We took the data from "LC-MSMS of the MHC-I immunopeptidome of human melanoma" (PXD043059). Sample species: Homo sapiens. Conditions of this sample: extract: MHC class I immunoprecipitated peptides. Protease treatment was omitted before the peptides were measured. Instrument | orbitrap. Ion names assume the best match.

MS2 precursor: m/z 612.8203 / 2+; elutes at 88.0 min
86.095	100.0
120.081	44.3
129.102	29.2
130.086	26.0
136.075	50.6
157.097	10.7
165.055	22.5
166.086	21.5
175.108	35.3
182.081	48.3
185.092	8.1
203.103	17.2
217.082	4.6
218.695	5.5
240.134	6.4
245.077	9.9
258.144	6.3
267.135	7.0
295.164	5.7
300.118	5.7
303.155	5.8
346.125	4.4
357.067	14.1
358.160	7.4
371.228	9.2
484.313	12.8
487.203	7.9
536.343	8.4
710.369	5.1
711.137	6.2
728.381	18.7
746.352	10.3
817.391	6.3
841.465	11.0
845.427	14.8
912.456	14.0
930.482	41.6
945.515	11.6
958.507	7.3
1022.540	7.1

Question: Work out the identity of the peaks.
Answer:
y1 +Y 182.081
y2 +L 295.164
y4 +KL 536.343
y8 1022.540
b2 +TT 203.103
b7 817.391
b8 +L 930.482
b2-H2O 185.092
b3-H2O 300.118
a2 175.108
int(TD) 217.082
int(EK-H2O) 240.134
int(DE) 245.077
int(EK) 258.144
int(TDE) 346.125
int(DEL) 358.160
int(LEK) 371.228
int(LEKL) 484.313
int(DELE) 487.203
Imm-L/I 86.095
Imm-Y 136.075

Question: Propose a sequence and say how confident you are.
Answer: TTDELEKLLY, probability 0.99

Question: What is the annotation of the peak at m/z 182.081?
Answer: The ion y1 accounts for m/z 182.081: the last residue (Y), charge 1+.

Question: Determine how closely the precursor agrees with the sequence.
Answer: Computed m/z 612.8215, giving -2.0 ppm error.

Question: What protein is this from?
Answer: Bromodomain and WD repeat-containing protein 1 (BRWD1, Q9NSI6), residues 1141 to 1150.

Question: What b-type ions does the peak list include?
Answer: b2, b7 and b8.